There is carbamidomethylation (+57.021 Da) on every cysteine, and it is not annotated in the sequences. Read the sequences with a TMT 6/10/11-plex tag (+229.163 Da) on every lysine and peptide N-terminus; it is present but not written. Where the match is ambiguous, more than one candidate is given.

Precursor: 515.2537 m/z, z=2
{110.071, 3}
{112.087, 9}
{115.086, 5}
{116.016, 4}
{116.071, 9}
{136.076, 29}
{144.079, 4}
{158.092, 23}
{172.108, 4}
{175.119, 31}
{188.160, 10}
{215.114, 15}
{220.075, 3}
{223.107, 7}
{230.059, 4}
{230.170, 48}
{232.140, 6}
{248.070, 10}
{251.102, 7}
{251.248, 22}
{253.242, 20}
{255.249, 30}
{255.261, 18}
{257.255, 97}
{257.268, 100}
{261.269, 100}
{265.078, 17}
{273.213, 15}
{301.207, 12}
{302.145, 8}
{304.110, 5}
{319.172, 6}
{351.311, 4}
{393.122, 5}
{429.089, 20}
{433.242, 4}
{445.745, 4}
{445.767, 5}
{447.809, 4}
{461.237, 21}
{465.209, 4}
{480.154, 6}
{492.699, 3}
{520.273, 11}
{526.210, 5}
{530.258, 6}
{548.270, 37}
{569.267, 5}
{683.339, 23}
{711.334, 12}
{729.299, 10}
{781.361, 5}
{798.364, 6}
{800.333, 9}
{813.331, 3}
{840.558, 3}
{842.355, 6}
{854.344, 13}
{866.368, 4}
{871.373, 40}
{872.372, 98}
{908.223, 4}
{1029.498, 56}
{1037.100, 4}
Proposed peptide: ACSYSGR (confidence 99%)
PTMs: only the fixed ones | Theoretical neutral mass: 1028.4912 Da | Bonds covered: 6 of 6 | Neutral mass: 1028.493 Da
Ion assignments: {"immonium R-NH3": 112.087, "immonium Y": 136.076, "y1-NH3": 158.092, "y1": 175.119, "y2-NH3": 215.114, "cleaved tag": 230.170, "y2": 232.140, "a1": 273.213, "b1": 301.207, "y3-NH3": 302.145, "y3": 319.172, "a2": 433.242, "b2": 461.237, "y4-NH3": 465.209, "a3": 520.273, "b3-H2O": 530.258, "b3": 548.270, "y5": 569.267, "a4": 683.339, "b4": 711.334, "y6": 729.299, "b5": 798.364, "precursor": 1029.498}

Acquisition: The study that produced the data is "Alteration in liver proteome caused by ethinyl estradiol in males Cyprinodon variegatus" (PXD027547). The sample comes from Cyprinodon variegatus. Recorded for this sample: run type: fraction series; material: liver; sex: male; TMT mix: 5 ethinyl estradiol 100 ng/L pools and 5 solvent control (DMSO) pools; time: 7 days exposure. Proteolysis was carried out with trypsin. The measurements were made on LTQ Orbitrap Elite.